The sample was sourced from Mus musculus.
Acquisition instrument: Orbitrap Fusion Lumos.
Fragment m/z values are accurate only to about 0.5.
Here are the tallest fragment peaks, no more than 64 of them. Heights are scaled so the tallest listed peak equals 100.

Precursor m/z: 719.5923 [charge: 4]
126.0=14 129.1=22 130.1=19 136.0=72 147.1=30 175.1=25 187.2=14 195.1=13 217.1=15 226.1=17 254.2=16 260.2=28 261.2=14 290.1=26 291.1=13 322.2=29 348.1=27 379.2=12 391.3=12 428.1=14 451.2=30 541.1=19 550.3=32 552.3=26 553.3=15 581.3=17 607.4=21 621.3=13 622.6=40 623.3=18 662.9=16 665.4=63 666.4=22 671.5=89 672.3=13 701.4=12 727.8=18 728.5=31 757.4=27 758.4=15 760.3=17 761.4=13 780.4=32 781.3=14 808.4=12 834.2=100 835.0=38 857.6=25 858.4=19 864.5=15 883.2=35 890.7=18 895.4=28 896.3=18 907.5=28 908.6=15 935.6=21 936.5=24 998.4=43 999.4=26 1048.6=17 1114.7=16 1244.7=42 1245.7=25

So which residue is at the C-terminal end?
Arginine, R.

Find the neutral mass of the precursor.
Result 2874.340 Da; calc: (m/z − 1.00728) × 4.

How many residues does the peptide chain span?
It has 24 residues.

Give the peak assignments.
834.2 b15-H3PO4++ | 665.4 b6 or y5 | 998.4 y8 | 883.2 b15++ | 780.4 y6 | 550.3 y4 | 451.2 y3 | 322.2 y2 | 895.4 y7 | 907.5 b8 | 552.3 b5 | 999.4 y8 M+1 | 175.1 y1 | 936.5 y15++ | 890.7 b16-H3PO4++ | 896.3 y7 M+1 | 226.1 y3++ | 1048.6 b18++ | 1114.7 b20-H3PO4++ | 908.6 b8 M+1 | 781.3 y6 M+1

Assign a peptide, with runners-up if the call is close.
VARPQILEPRPQS(+79.97)PDLCDDDVEFR
Chance of being right: 0.99

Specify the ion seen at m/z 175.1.
The ion at m/z 175.1 is y1, corresponding to the last residue (R), charge 1+.

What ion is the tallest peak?
The m/z 834.2 peak is b15-H3PO4++, meaning the first 15 residues (VARPQILEPRPQSPD), charge 2+ after loss of phosphoric acid.

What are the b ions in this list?
b5, b8, b15 and b18.

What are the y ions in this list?
y1, y2, y3, y4, y6, y7, y8 and y15.